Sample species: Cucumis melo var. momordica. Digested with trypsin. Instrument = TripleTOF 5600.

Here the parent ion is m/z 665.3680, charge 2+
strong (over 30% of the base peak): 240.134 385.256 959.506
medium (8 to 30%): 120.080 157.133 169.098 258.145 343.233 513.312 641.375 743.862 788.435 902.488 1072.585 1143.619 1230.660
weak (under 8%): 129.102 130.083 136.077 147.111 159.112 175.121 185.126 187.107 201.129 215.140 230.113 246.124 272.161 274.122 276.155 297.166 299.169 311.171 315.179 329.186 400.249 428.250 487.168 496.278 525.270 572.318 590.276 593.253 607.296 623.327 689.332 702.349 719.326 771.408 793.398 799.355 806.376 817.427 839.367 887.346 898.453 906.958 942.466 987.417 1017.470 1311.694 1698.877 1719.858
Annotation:
- 175.121: y1 +R
- 385.256: y3 +PL
- 513.312: y4 +Q
- 641.375: y5 +Q
- 788.435: y6 +F
- 902.488: y7 +N
- 959.506: y8 +G
- 1072.585: y9 +L
- 1143.619: y10 +A
- 572.318: y10++
- 1230.660: y11 +S
- 187.107: b2 +VS
- 258.145: b3 +A
- 428.250: b5 +LG
- 817.427: b8 +NFQ
- 496.278: y4-NH3
- 771.408: y6-NH3
- 942.466: y8-NH3
- 169.098: b2-H2O
- 240.134: b3-H2O
- 525.270: b6-NH3
- 159.112: a2
- 272.161: int(SAL)
- 120.080: immonium F
Best hit: VSALGNFQQPLR - very high
PTMs: none | Chemical formula: C59H96N18O17 | Calculated monoisotopic mass: 1328.7201 Da | Matched intensity: 69% | Bonds covered: 10 of 11 | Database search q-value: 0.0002 | Protein: RING-type E3 ubiquitin transferase (E5676_scaffold352G007670, A0A5A7UCZ1) | Position in protein: 211-222 | Protein's organism: Cucumis melo | Order not shown by the fragments: P10-L11